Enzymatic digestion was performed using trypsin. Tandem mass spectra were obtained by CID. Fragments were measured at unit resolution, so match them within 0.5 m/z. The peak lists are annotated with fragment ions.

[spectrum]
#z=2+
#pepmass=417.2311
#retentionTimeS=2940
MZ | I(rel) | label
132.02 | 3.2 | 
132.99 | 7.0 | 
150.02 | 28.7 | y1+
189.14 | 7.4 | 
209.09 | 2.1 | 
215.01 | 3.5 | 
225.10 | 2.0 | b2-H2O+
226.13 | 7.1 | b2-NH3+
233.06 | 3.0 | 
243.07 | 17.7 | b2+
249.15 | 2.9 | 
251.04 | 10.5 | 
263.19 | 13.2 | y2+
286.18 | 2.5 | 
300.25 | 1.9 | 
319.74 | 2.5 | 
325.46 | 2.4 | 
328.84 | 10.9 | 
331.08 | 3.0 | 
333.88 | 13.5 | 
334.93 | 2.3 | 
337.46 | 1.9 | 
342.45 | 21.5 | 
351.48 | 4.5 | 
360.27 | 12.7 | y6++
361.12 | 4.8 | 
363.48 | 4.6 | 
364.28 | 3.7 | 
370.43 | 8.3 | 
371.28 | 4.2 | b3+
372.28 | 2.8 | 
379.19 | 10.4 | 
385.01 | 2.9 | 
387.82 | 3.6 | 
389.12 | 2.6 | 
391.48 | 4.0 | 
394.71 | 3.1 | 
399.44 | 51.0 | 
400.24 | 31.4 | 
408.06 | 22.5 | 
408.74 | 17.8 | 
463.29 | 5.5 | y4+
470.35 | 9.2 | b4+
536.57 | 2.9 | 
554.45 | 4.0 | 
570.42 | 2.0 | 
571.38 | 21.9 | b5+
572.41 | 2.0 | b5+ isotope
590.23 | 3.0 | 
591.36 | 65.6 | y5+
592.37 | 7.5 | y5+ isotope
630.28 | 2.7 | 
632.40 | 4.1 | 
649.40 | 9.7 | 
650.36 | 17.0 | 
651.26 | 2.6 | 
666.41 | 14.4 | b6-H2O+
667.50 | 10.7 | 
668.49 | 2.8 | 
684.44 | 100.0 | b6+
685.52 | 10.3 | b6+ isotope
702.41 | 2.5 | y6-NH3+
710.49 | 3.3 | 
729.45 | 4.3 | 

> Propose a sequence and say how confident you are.
NQKVTIM
ID confidence: confident, 99%
Lower-ranked matches: nothing close